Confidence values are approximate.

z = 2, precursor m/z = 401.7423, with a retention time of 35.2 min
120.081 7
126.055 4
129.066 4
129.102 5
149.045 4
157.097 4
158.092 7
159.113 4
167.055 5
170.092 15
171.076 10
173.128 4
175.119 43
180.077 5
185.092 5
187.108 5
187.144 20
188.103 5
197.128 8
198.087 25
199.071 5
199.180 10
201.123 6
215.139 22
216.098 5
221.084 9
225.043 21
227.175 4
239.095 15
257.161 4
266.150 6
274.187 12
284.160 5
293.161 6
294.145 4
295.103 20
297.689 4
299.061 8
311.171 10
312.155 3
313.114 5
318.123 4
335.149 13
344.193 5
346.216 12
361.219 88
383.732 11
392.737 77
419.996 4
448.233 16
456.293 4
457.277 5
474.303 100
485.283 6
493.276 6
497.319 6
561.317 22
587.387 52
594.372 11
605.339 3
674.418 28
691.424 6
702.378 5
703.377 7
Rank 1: QSILSVR, high
Calculated monoisotopic mass: 801.4709 Da
Precursor mass error: -1.0 ppm
Bonds covered: 6 of 6
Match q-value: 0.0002
From protein: Target of rapamycin complex 2 subunit MAPKAP1 (MAPKAP1, Q9BPZ7)
Protein's organism: Homo sapiens
Observed mass: 801.470 Da
Peak assignments:
474.303,y4
361.219,y3
392.737,prec-H2O(2+)
587.387,y5
175.119,y1
674.418,y6
198.087,b2-H2O
274.187,y2
199.180,internal IL-CO
311.171,b3-H2O
158.092,y1-NH3
201.123,internal SI
216.098,b2
188.103,a2
344.193,y3-NH3
199.071,b2-NH3
187.108,internal SV
457.277,y4-NH3
257.161,y2-NH3
173.128,internal SI-CO
159.113,internal SV-CO
456.293,y4-H2O
227.175,internal IL
312.155,b3-NH3

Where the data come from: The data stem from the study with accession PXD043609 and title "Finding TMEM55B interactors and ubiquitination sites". The sample originates from Homo sapiens. Sample details: strain: U2OS; material: cells; genotype: overexpression of TMEM55B-GFP; extract: GFP immunoprecipitation, gel bands. enzyme=trypsin. MS instrument: Orbitrap Fusion Lumos | fragmentation: HCD.